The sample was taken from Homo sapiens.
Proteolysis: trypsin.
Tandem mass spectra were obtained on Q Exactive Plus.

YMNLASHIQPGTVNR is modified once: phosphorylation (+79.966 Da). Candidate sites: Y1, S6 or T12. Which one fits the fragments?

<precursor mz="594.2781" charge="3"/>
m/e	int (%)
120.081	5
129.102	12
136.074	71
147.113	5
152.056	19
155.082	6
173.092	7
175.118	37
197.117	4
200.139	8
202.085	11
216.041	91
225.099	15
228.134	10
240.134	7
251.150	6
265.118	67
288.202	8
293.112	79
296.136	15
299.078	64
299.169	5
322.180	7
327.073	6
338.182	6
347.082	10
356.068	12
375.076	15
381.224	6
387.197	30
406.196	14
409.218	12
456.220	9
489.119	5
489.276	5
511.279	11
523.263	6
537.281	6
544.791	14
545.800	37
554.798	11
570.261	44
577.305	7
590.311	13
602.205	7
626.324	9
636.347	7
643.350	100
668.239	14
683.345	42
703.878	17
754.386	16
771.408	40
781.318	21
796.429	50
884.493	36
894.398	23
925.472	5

The site of modification is Y1; the peptide is Y[Phospho]MNLASHIQPGTVNR. The modification must be on Y1, not on S6, to fit b2 at 375.076, y11^2 at 590.311 and y13^2 at 703.878. A fit to y6 at 643.350, y7 at 771.408 and y8 at 884.493 is obtained with Y1 and not with T12.

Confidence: 0.99
Assignments: y1 (175.118), y4 (489.276), y6 (643.350), y6^2 (322.180), y7 (771.408), y8 (884.493), y9^2 (511.279), y10^2 (554.798), y11^2 (590.311), y13^2 (703.878), b2 (375.076), b3 (489.119), b4 (602.205), y6-NH3 (626.324), y7-NH3 (754.386), a1 (216.041), a2 (347.082), internal-PG (155.082), internal-NL-CO (200.139), internal-SH (225.099), internal-NL (228.134), internal-HI (251.150), internal-ASH (296.136), internal-NLA (299.169), internal-SHI (338.182), internal-LASH (409.218), Imm-Y (136.074)